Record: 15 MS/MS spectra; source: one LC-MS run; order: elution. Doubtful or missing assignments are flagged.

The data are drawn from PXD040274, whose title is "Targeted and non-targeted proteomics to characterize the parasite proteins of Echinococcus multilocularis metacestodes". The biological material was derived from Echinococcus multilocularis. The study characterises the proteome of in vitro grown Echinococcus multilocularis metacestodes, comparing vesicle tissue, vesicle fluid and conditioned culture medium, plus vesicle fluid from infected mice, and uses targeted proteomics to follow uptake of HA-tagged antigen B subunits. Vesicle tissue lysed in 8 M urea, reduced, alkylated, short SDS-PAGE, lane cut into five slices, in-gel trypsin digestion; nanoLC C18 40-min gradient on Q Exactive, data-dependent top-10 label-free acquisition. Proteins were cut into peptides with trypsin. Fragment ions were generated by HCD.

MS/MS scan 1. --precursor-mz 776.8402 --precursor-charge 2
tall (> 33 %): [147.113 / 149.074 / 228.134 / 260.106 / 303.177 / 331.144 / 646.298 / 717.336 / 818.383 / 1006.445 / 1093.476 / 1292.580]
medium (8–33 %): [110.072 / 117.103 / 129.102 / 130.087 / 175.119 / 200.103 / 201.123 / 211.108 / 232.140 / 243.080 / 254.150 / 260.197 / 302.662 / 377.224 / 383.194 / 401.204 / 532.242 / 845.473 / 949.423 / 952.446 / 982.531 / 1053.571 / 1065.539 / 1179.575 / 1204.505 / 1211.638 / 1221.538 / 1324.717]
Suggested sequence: MQAQSGMTAPMDAGR picked at isotope +1 (very high, 99%)
What each peak is: {"y1": 175.119, "internal-QA": 200.103, "y2": 232.140, "b2-NH3": 243.080, "b2": 260.106, "y3": 303.177, "b3": 331.144, "y6": 646.298, "y7": 717.336, "y8": 818.383, "y9": 949.423, "y10": 1006.445, "y11": 1093.476, "y12-NH3": 1204.505, "y12": 1221.538, "y13": 1292.580}

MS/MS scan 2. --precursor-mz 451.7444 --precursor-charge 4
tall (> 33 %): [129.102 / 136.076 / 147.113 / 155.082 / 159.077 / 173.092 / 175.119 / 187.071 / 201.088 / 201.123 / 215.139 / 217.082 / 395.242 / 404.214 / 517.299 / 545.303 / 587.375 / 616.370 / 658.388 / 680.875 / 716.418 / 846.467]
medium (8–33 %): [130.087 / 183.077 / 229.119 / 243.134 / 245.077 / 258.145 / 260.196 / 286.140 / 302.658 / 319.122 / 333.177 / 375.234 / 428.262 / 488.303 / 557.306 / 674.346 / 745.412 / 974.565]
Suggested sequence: LEAEADSIKTEAEIKR picked at isotope +1 (high, 90%)
What each peak is: {"y1": 175.119, "a2": 215.139, "b2": 243.134, "y12++": 680.875, "y7": 846.467, "y8": 974.565}

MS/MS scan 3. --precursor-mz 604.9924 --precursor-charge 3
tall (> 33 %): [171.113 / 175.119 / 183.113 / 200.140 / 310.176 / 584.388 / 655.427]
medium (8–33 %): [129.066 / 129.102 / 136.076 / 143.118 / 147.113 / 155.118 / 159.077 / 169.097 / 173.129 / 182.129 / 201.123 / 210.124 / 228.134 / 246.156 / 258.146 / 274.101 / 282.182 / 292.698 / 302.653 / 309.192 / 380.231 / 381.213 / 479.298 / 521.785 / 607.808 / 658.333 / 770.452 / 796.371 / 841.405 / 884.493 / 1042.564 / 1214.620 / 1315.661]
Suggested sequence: QVVAVTGDGTNDAPALKR picked at isotope +1 (very high, 99%)
What each peak is: {"internal-VA-CO": 143.118, "internal-TG": 159.077, "internal-AP": 169.097, "internal-VA": 171.113, "internal-VT-CO": 173.129, "y1": 175.119, "internal-VT-H2O": 183.113, "a2": 200.140, "internal-VT": 201.123, "b2-H2O": 210.124, "b2": 228.134, "internal-VTG": 258.146, "internal-TGD": 274.101, "internal-PAL": 282.182, "y5++": 292.698, "b3-H2O": 309.192, "b3-NH3": 310.176, "b4-H2O": 380.231, "b4-NH3": 381.213, "b5-H2O": 479.298, "y10++": 521.785, "y5": 584.388, "y12++": 607.808, "y6": 655.427, "y13++": 658.333, "y7": 770.452, "y8": 884.493, "y10": 1042.564, "y12": 1214.620, "y13": 1315.661}

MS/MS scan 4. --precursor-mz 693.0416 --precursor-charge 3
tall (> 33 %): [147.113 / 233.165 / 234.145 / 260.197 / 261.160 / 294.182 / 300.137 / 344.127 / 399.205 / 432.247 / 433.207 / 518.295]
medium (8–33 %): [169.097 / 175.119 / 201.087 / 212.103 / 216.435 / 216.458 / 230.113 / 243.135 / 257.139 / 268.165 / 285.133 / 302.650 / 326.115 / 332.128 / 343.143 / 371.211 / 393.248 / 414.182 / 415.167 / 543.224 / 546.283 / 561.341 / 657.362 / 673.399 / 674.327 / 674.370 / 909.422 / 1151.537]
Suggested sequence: HFGPAPGVPGSHTKPYVISK picked at isotope +1 (low, 40%)
What each peak is: {"y1": 147.113, "y2": 234.145, "a2": 257.139, "b2": 285.133, "y12++": 657.362}

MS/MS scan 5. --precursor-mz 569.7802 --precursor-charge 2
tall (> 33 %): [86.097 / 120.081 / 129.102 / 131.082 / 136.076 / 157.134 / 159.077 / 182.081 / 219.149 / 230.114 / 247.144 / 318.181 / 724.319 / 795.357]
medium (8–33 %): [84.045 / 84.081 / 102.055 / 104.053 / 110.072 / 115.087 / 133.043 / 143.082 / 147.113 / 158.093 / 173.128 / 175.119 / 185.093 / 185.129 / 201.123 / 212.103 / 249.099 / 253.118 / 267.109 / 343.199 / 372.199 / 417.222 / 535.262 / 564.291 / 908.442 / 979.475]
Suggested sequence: SAALAC(+57.02)FANGR picked at isotope +1 (very high, 99%)
What each peak is: {"Imm-L/I": 86.097, "internal-AA-CO": 115.087, "Imm-F": 120.081, "a2": 131.082, "Imm-C(cam)": 133.043, "internal-AA": 143.082, "internal-AL-CO": 157.134, "y1-NH3": 158.093, "b2": 159.077, "y1": 175.119, "internal-AL": 185.129, "b3-H2O": 212.103, "b3": 230.114, "b4": 343.199, "y4": 417.222, "y5": 564.291, "y6": 724.319, "y7": 795.357, "y8": 908.442, "y9": 979.475}

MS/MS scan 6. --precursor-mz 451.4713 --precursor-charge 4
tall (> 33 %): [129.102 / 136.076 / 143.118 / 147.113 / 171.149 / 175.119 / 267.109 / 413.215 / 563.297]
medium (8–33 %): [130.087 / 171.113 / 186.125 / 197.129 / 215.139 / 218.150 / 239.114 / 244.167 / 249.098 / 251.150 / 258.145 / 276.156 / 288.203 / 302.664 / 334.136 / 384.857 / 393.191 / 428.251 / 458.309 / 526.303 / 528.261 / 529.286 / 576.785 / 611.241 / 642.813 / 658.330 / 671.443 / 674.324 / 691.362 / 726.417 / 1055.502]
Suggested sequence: MGITNHEEYSLIHEK picked at isotope +2 (high, 90%)
What each peak is: {"y1-H2O": 129.102, "y1-NH3": 130.087, "Imm-Y": 136.076, "y1": 147.113, "y2-H2O": 258.145, "y2": 276.156, "y3": 413.215, "y4": 526.303, "y10++": 642.813, "y6": 726.417}

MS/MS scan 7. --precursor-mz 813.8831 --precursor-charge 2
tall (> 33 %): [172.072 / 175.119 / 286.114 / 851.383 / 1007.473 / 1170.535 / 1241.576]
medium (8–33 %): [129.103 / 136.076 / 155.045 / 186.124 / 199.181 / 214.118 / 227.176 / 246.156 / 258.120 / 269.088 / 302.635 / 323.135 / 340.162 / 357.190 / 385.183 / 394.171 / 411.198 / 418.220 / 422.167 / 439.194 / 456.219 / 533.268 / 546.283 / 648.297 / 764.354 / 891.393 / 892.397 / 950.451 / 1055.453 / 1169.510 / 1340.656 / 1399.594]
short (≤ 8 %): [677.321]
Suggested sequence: GNNVAYGVSSMQGWR picked at isotope +1 (very high, 99%)
What each peak is: {"Imm-Y": 136.076, "b2-NH3": 155.045, "b2": 172.072, "y1": 175.119, "internal-NV-CO": 186.124, "internal-NV": 214.118, "a3": 258.120, "b3-NH3": 269.088, "b3": 286.114, "a4": 357.190, "b4": 385.183, "y3": 418.220, "b5-NH3": 439.194, "b5": 456.219, "y4": 546.283, "y5": 677.321, "y6": 764.354, "y7": 851.383, "y8": 950.451, "y9": 1007.473, "y10": 1170.535, "y11": 1241.576}

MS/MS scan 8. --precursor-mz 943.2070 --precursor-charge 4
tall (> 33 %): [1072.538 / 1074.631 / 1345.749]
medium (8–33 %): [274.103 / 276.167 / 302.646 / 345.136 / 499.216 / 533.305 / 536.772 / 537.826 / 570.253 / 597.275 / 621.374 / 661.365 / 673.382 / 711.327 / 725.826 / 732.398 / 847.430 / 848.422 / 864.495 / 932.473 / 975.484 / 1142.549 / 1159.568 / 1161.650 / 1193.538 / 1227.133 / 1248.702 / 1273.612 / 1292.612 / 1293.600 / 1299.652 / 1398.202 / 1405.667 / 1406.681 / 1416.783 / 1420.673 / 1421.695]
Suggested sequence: TAATGDANANSPTGSPHQEDQSSKAPSSPLGSVYLGLR picked at isotope +1 (moderate, 80%); TAATGDANAN(+0.98)SPTGSPHQEDQSSKAPSSPLGSVYLGLR (very low, 5%); TAATGDAN(+0.98)ANSPTGSPHQEDQSSKAPSSPLGSVYLGLR (very low, 5%)
What each peak is, taking the likeliest candidate: {"internal-TGD": 274.103, "b6-H2O": 499.216, "y10++": 537.826, "b7-H2O": 570.253, "y5": 621.374, "y13++": 673.382, "y24+++": 847.430, "y8": 864.495, "y27+++": 932.473, "y10": 1074.631, "y11": 1161.650, "y23++": 1227.133, "y12": 1248.702, "y13": 1345.749, "y27++": 1398.202, "y14": 1416.783}

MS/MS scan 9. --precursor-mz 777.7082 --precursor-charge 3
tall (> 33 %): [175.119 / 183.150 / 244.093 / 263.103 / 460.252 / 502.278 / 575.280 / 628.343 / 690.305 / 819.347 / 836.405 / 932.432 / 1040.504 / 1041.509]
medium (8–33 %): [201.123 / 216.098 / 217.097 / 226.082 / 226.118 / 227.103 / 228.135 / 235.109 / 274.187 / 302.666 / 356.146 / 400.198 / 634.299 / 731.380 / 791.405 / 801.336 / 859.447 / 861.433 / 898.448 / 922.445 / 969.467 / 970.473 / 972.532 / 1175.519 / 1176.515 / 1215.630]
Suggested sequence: YVHPLTEEAINEIEDDGVER picked at isotope +3 (very high, 99%)
What each peak is: {"y1": 175.119, "internal-NE-CO": 216.098, "internal-NE-H2O": 226.082, "internal-IN": 228.135, "internal-NE": 244.093, "b3": 400.198, "y4": 460.252, "y5": 575.280, "y6": 690.305, "y7-H2O": 801.336, "y7": 819.347, "y8": 932.432, "b8": 969.467, "b8 13C": 970.473, "b9": 1040.504, "b9 13C": 1041.509, "y10": 1175.519, "y10 13C": 1176.515}

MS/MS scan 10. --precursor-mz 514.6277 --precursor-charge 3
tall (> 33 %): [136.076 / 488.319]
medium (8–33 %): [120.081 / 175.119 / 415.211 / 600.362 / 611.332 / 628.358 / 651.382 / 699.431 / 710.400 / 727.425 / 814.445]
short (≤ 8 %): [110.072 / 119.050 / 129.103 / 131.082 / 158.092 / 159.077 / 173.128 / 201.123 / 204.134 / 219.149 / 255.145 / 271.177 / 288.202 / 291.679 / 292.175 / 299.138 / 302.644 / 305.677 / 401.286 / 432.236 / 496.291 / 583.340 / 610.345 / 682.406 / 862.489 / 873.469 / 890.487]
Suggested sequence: QFRPVVYYSLLR picked at isotope +1 (very high, 99%)
What each peak is: {"Imm-F": 120.081, "Imm-Y": 136.076, "y1-NH3": 158.092, "internal-SL-CO": 173.128, "y1": 175.119, "internal-SL": 201.123, "y2-NH3": 271.177, "y2": 288.202, "b5-H2O++": 305.677, "y3": 401.286, "b3-NH3": 415.211, "b3": 432.236, "y4": 488.319, "a5": 600.362, "b5-H2O": 610.345, "b5-NH3": 611.332, "b5": 628.358, "y5": 651.382, "a6": 699.431, "b6-NH3": 710.400, "b6": 727.425, "y6": 814.445, "a7": 862.489, "b7-NH3": 873.469, "b7": 890.487}

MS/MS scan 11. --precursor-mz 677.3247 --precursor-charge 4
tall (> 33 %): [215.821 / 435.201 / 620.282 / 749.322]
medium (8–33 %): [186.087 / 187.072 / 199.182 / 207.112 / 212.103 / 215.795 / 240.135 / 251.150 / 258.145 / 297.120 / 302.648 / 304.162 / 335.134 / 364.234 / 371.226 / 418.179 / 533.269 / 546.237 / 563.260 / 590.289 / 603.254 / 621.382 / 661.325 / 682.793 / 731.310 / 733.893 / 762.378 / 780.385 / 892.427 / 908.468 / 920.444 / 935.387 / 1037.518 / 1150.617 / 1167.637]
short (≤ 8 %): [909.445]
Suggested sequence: GTVLLHTADELKEFSEGEEGQMER picked at isotope +1 (very high, 99%)
What each peak is: {"internal-GQ": 186.087, "internal-AD": 187.072, "b3-H2O": 240.135, "internal-LH": 251.150, "b3": 258.145, "y2": 304.162, "internal-LLH": 364.234, "b4": 371.226, "y3-NH3": 418.179, "y3": 435.201, "y4-NH3": 546.237, "y4": 563.260, "y5-NH3": 603.254, "y5": 620.282, "b6": 621.382, "y6-H2O": 731.310, "y6": 749.322, "b9": 908.468, "y8": 935.387, "b10": 1037.518, "b11": 1150.617}

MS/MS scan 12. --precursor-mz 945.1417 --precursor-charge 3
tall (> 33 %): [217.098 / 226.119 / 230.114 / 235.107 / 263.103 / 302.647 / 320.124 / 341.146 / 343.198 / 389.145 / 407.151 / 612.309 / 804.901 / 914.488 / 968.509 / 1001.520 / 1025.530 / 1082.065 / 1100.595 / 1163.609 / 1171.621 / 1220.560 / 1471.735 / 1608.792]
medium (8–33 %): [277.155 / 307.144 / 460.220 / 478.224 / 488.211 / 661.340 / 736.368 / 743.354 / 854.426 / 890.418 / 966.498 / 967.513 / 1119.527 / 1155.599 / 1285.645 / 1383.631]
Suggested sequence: FDGSVYLTQLVHGNEAVSPRPGSLC(+57.02)K picked at isotope +2 (very high, 99%)
What each peak is: {"internal-TQ": 230.114, "a2": 235.107, "b2": 263.103, "internal-YL": 277.155, "y2": 307.144, "b3": 320.124, "internal-LTQ": 343.198, "b4-H2O": 389.145, "b4": 407.151, "b5-H2O": 488.211, "y6": 661.340, "y14++": 736.368, "y15++": 804.901, "y16++": 854.426, "y8": 914.488, "y18-NH3++": 966.498, "y9": 1001.520, "y19++": 1025.530, "y20++": 1082.065, "y10": 1100.595, "y21++": 1163.609, "y11": 1171.621, "y14": 1471.735, "y15": 1608.792}

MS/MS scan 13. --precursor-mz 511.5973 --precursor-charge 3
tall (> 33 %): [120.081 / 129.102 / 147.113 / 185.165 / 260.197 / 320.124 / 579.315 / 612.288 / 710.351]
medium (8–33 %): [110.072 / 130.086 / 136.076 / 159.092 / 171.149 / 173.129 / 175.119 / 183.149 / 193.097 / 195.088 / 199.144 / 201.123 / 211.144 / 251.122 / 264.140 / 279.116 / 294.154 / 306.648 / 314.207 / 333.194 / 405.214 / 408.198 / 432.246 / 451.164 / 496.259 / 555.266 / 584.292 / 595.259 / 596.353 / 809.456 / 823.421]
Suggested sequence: GHVNFGPLMFGDIK picked at isotope +1 (very high, 99%)
What each peak is: {"Imm-H": 110.072, "Imm-F": 120.081, "y1-H2O": 129.102, "y1-NH3": 130.086, "y1": 147.113, "internal-PL-CO": 183.149, "b2": 195.088, "internal-PL": 211.144, "internal-MF-CO": 251.122, "y2": 260.197, "internal-MF": 279.116, "b3": 294.154, "b6++": 306.648, "internal-FGD": 320.124, "b4": 408.198, "y4": 432.246, "internal-MFGD": 451.164, "b5": 555.266, "y5": 579.315, "a6": 584.292, "b6-NH3": 595.259, "b6": 612.288, "y6": 710.351}

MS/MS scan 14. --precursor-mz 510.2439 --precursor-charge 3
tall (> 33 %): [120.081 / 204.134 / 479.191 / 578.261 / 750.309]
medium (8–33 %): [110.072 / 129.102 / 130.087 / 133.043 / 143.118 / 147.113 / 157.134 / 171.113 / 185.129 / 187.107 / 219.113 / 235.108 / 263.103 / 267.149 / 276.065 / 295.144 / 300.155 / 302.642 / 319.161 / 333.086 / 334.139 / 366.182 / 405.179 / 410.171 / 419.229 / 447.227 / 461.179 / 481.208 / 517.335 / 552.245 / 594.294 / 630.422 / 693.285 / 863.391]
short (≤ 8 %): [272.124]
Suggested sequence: IADFFALGDVC(+57.02)DGK picked at isotope +1 (very high, 99%)
What each peak is: {"Imm-F": 120.081, "y1-H2O": 129.102, "y1-NH3": 130.087, "Imm-C(cam)": 133.043, "internal-LG-CO": 143.118, "y1": 147.113, "a2": 157.134, "internal-LG": 171.113, "b2": 185.129, "y2-NH3": 187.107, "y2": 204.134, "internal-FA": 219.113, "internal-DF-CO": 235.108, "internal-DF": 263.103, "internal-FF-CO": 267.149, "internal-GDV": 272.124, "internal-C(+57.02)D": 276.065, "internal-FF": 295.144, "b3": 300.155, "y3": 319.161, "internal-C(+57.02)DG": 333.086, "internal-ADF": 334.139, "internal-FFA": 366.182, "internal-DFF": 410.171, "a4": 419.229, "b4": 447.227, "y4-H2O": 461.179, "y4": 479.191, "internal-ADFF": 481.208, "y5": 578.261, "b5": 594.294, "y6": 693.285, "y7": 750.309, "y8": 863.391}

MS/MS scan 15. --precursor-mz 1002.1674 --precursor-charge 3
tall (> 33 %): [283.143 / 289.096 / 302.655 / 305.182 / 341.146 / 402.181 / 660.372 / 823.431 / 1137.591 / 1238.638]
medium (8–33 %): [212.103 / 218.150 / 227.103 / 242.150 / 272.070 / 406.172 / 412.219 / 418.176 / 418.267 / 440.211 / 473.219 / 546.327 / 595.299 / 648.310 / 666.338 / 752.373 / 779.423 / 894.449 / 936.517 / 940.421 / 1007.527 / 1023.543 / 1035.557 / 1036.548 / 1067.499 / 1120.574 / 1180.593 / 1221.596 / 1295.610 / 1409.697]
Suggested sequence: C(+57.02)QLAALC(+57.02)HLIDLNGWTNSIYNQISAK picked at isotope +1 (high, 90%); C(+57.02)QLAALC(+57.02)HLIDLN(+0.98)GWTNSIYNQISAK (very low, 5%)
What each peak is, taking the likeliest candidate: {"y2": 218.150, "internal-QL": 242.150, "b2-NH3": 272.070, "b2": 289.096, "y3": 305.182, "b3": 402.181, "internal-YNQ": 406.172, "y7++": 412.219, "y4": 418.267, "b4": 473.219, "y5": 546.327, "b11++": 648.310, "y6": 660.372, "y7": 823.431, "y8": 936.517, "y9": 1023.543, "b9": 1067.499, "y10-NH3": 1120.574, "y10": 1137.591, "b10": 1180.593, "y11": 1238.638, "b11": 1295.610}